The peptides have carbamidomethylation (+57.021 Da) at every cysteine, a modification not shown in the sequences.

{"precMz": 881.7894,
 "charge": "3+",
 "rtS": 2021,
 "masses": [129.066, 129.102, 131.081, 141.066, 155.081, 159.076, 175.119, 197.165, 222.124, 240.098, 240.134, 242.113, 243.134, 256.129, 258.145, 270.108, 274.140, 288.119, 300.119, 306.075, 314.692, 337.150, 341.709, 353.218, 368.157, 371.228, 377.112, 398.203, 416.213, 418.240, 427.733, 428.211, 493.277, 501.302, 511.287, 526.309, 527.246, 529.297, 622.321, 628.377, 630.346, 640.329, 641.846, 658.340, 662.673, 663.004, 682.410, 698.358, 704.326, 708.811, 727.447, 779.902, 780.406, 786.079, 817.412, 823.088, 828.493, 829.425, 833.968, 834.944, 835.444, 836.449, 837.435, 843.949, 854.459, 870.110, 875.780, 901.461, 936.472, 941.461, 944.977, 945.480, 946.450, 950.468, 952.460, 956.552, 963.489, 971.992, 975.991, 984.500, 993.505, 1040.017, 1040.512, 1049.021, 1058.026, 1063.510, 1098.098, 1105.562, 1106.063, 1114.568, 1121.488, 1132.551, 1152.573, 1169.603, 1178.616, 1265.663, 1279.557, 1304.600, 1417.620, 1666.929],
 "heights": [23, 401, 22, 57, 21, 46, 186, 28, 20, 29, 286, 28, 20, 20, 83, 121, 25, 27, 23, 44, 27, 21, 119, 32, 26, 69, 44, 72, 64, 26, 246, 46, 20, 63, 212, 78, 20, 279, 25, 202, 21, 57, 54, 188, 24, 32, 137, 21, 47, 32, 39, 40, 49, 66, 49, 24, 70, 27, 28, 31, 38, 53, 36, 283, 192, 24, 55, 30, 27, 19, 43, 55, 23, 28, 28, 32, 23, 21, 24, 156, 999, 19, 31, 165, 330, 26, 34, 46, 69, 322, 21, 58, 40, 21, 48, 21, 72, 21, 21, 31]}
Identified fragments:
a2 131.081
b2-18 141.066
b2 159.076
y1 175.119
int EK-18 240.134
int LE 243.134
int EK 258.145
b3-18 270.108
b3 288.119
int PSD 300.119
y5^2+ 341.709
int EKL-18 353.218
int EKL 371.228
b4-18 398.203
b4 416.213
y7^2+ 427.733
int PSDK 428.211
a5 501.302
b5-18 511.287
y4 526.309
b5 529.297
a6 630.346
b6-18 640.329
y11^2+ 641.846
b6 658.340
y5 682.410
int PSDKFE 704.326
y13^2+ 779.902
y6-17 780.406
y20^3+ 786.079
b15-17^2+ 829.425
y14-18^2+ 834.944
y14-18^2+ isotope 835.444
y7-18 836.449
y7-17 837.435
y14^2+ 843.949
y7 854.459
precursor-18^3+ 875.780
y15^2+ 901.461
y16-17^2+ 936.472
y16^2+ 944.977
y16^2+ isotope 945.480
y8-17 952.460
y17-18^2+ 984.500
y17^2+ 993.505
y18-18^2+ 1049.021
y18^2+ 1058.026
y19-18^2+ 1105.562
y19-17^2+ 1106.063
y19^2+ 1114.568
y10-17 1152.573
y10 1169.603
y20^2+ 1178.616
y11-17 1265.663
Proposed sequence: GTEKLEPSDKFEISIDGDRHTLR
Match confidence: secure, 99%
Next best: none close
Explained intensity: 76% | Protein match: Titin (TTN, Q8WZ42) | Taxon: Homo sapiens

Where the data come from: Source species: Homo sapiens. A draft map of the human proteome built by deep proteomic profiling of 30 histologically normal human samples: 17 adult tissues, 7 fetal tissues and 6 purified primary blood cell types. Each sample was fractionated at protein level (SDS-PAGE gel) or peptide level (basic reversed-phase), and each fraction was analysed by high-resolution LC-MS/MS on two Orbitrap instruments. Sample details: clinical group: histologically normal; time: fetal; material: heart; extract: basic reversed-phase peptide fractionation; method: basic reversed-phase fractionation, LTQ Orbitrap Elite; fraction: 21. The proteins had been digested by trypsin. Precursor fragmentation: HCD.